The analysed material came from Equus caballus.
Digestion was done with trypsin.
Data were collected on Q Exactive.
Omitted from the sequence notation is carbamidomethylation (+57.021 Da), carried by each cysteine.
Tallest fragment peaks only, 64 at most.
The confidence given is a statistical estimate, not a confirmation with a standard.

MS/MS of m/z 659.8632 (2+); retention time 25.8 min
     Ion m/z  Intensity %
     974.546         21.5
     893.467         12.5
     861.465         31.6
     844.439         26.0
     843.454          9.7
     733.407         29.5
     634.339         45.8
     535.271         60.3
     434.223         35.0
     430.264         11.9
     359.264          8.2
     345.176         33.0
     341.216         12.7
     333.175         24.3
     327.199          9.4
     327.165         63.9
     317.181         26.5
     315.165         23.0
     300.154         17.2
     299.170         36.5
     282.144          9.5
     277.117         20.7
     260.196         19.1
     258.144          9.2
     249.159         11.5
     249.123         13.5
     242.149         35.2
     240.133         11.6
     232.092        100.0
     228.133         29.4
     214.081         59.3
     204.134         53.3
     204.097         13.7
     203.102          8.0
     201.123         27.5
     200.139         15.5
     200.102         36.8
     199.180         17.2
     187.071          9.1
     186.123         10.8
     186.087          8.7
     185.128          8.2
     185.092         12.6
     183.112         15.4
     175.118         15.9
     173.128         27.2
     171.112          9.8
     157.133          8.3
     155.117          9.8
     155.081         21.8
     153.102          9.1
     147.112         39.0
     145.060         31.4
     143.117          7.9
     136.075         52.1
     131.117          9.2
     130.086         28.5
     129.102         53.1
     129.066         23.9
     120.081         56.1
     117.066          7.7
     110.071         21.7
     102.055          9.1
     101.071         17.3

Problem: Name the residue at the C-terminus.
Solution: Lysine, written K.

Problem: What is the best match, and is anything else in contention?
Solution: SGSLIQVVTTEGK, 99%

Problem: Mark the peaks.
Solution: b3 = 232.09, b4-H2O = 327.17, y5 = 535.27, b3-H2O = 214.08, y2 = 204.13, y1-H2O = 129.10, y6 = 634.34, y1 = 147.11, internal-IQ = 242.15, y4 = 434.22, b4 = 345.18, y8 = 861.47, b2 = 145.06, y7 = 733.41, internal-QV = 228.13, y1-NH3 = 130.09, internal-SL = 201.12, internal-SL-CO = 173.13, a4 = 317.18, y8-NH3 = 844.44, y3 = 333.18, y3-H2O = 315.17, y9 = 974.55, imm Q = 101.07, internal-QV-CO = 200.14, internal-SL-H2O = 183.11, a3 = 204.10, internal-IQV = 341.22, internal-TT-H2O = 185.09, internal-GSL-H2O = 240.13, y2-H2O = 186.12, y8-H2O = 843.45, internal-QVV = 327.20, internal-GSL = 258.14, internal-EG = 187.07, imm E = 102.06, internal-TT = 203.10, a2 = 117.07

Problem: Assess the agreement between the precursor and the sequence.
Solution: Expected m/z 659.8643; deviation -1.6 ppm.

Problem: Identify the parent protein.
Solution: Dihydropteridine reductase (QDPR, A0A9L0RIL5), residues 205 to 217.